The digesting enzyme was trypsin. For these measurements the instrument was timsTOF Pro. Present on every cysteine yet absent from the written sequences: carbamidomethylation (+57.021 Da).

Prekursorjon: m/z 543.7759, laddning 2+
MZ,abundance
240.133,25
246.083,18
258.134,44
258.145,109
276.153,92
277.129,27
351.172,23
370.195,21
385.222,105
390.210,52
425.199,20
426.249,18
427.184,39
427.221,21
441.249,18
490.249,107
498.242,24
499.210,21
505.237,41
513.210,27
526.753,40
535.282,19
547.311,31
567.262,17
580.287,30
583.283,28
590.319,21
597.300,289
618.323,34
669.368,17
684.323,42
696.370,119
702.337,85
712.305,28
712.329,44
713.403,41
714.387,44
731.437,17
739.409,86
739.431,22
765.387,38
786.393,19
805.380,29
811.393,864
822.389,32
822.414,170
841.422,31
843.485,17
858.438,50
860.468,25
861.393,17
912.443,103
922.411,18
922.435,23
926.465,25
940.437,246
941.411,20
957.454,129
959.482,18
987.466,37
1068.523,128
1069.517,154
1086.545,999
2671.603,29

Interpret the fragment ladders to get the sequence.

Precursor: m/z 543.7759; charge: 2+; neutral mass: 1085.537 Da.

The y series is read from the C-terminus and starts from water plus a proton (19.018):
y2 276.153: +257.135 = a mass that would fit A + W, or E + K, or R + T
y4 490.249: +214.096 = a mass that would fit D + V
y6 702.337: +212.088 = a mass that would fit D + P
y7 858.438: +156.101 = R
y8 987.466: +129.028 = E
From the final y ion to the whole peptide (MH+): 99.08 = V

b ladder (N-terminus first), start = proton (1.007):
b? 385.222: +384.215 = unidentified residues
b? 597.300: +212.078 = a mass that would fit D + P
b? 696.370: +99.070 = V
b? 811.393: +115.023 = D
b? 940.437: +129.044 = E
Subtracting water and the last b ion from MH+: 128.10 = K

Putting the steps together: VER(212.078 Da)VDEK. This is not a full sequence.

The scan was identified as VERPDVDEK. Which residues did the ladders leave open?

212.078 = PD (calculated 212.080)
Peptide mass: 1085.535 Da (calculated).

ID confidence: confident, 99%
Peak annotations:
258.145: y2-H2O
276.153: y2
385.222: b3
427.184: int(PDVD)
490.249: y4
597.300: b5
684.323: y6-H2O
696.370: b6
702.337: y6
811.393: b7
841.422: y7-NH3
858.438: y7
912.443: a8
922.435: b8-H2O
940.437: b8
987.466: y8
1086.545: p